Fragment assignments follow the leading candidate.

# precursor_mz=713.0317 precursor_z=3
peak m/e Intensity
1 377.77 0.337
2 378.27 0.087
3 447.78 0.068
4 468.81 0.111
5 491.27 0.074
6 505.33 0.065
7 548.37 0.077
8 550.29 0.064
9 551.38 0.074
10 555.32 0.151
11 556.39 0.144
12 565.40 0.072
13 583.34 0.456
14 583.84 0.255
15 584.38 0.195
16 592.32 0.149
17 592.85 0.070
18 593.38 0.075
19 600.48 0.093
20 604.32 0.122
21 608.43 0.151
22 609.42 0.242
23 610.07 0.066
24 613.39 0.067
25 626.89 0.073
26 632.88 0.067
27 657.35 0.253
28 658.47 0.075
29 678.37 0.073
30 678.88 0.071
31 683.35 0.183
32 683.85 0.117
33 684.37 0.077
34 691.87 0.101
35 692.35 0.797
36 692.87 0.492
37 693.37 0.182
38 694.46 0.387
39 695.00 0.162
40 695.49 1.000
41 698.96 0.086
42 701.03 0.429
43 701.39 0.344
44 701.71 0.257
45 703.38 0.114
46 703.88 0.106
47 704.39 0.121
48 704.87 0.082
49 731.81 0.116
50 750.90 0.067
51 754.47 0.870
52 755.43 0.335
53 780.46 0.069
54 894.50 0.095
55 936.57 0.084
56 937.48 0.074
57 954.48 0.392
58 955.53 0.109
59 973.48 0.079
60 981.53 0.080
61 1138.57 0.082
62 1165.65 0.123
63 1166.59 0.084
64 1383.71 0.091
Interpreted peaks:
y6	600.48
y7	657.35
y8	754.47
y8++	377.77
b2	505.33
b5	780.46
b7	954.48
b9	1138.57
b10++	613.39
b12	1383.71
b12++	692.35
y10-H2O	894.50
y10-H2O++	447.78
y11-H2O	981.53
y11-H2O++	491.27
y14-H2O++	626.89
b7-H2O	936.57
b10-H2O++	604.32
b11-H2O++	632.88
b12-H2O++	683.35
b13-H2O++	731.81
y6-NH3 or y13-H2O++	583.34
b3 or y13++	592.32
y7 isotope	658.47
y8 isotope	755.43
b7 isotope	955.53
Candidate: [iTRAQ8plex]-SLSTSSSPSSGTPGPSGLAR (probable)
Mods: an iTRAQ 8-plex tag on the N-terminus; Monoisotopic mass: 2136.0965 Da; Error: -10.9 ppm; Explained intensity: 45%; Bond coverage: 8 of 19; Protein: Myocardin-related transcription factor A (Mrtfa, Q8K4J6); Location: 349-368; Protein's organism: Mus musculus; Precursor neutral mass: 2136.073 Da

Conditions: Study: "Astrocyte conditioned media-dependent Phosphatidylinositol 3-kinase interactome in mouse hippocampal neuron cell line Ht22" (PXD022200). Organism(s): Mus musculus. Light formalin crosslinking, p85 PI3K immunoprecipitation, urea denaturation, TCEP/4-vinylpyridine, trypsin digest, iTRAQ 8plex, pooled; C18 pH 2 cleanup plus high-pH RP fractions; 260-min nano-LC C18, Orbitrap Fusion SPS-MS3 reporter quantification. Recorded for this sample: strain: Ht22; material: cells; extract: PI3K p85 immunoprecipitate; mixed channels: astrocyte conditioned media x3, cell-free media x3, blocking-peptide negative control. Digest: trypsin. Instrument = Orbitrap Fusion; fragmentation = CID. Expect fragment mass errors of up to 0.5 m/z.